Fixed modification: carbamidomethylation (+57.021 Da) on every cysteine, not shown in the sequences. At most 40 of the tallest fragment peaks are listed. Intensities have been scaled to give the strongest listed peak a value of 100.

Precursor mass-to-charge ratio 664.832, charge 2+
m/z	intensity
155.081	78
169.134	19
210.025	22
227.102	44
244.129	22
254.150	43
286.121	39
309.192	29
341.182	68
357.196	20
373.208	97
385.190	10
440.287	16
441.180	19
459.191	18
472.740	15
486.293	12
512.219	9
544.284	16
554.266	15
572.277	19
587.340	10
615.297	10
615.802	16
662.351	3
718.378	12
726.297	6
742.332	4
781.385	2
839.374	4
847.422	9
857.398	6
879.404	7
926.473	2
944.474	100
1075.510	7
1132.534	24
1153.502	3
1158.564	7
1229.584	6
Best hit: VPGMPEMTLPEK [0.99]
Mods: none; Calculated mass: 1327.6516 Da; Intensity explained: 70%; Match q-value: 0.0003; Protein: Apolipoprotein B-100 isoform X1 (apobb.1, A0A1S3M8X5); Organism: Salmo salar; Stretches of unproven order: P10-K12
Identified fragments:
155.081	78	internal PG
169.134	19	a(2)
210.025	22	unknown
227.102	44	internal PE
244.129	22	unknown
254.150	43	b(3)
286.121	39	internal PGM
309.192	29	unknown
341.182	68	unknown
357.196	20	a(4)
373.208	97	y(3)
385.190	10	b(4)
440.287	16	unknown
441.180	19	unknown
459.191	18	internal PEMT
472.740	15	y(8)^2+
486.293	12	y(4)
512.219	9	internal PGMPE
544.284	16	unknown
554.266	15	unknown
572.277	19	internal PEMTL
587.340	10	y(5)
615.297	10	y(11)^2+
615.802	16	unknown
662.351	3	unknown
718.378	12	y(6)
726.297	6	unknown
742.332	4	b(7)
781.385	2	unknown
839.374	4	unknown
847.422	9	y(7)
857.398	6	unknown
879.404	7	unknown
926.473	2	y(8)-18
944.474	100	y(8)
1075.510	7	y(9)
1132.534	24	y(10)
1153.502	3	unknown
1158.564	7	unknown
1229.584	6	y(11)

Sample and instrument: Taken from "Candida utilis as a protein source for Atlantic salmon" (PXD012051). Source organism: Salmo salar. The sample: material: blood plasma. The peptides result from digestion with trypsin. Analysis was carried out on Q Exactive.